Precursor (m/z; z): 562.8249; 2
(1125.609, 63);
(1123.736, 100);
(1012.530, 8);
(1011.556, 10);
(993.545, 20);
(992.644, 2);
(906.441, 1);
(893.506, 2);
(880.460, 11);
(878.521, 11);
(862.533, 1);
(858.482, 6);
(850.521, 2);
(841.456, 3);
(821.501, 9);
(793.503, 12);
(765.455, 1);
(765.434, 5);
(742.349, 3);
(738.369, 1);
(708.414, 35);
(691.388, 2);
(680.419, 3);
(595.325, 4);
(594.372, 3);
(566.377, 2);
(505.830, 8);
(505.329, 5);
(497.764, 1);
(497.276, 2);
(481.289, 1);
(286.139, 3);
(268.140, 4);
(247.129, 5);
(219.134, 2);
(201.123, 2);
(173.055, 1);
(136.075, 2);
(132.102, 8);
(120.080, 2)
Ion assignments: [(132.102, "y1"), (247.129, "y2"), (286.139, "y3-H2O"), (481.289, "b4"), (497.276, "b9^2"), (497.764, "y9-NH3^2"), (566.377, "a5"), (594.372, "b5"), (680.419, "a6"), (691.388, "b6-NH3"), (708.414, "b6"), (793.503, "a7"), (821.501, "b7"), (850.521, "a8"), (878.521, "b8"), (993.545, "b9"), (1011.556, "y9")]
Best hit: IPRNINIGDI, tentative, 50%; IPRNINIGDL, tentative, 50%
Leucine and isoleucine cannot be told apart here.

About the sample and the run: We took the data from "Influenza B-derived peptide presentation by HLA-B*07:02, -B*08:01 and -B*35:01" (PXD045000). The sample material stems from Homo sapiens. The sample: strain: C1R.B*07:02; material: B-lymphoblastoid cells; genotype: transfected with HLA-B*07:02; treatment: uninfected; extract: HLA class I peptides immunopurified with W6/32 antibody; fraction: pool 1. The spectra come from peptides that were not subjected to protease digestion. Note that the instrument was Q Exactive.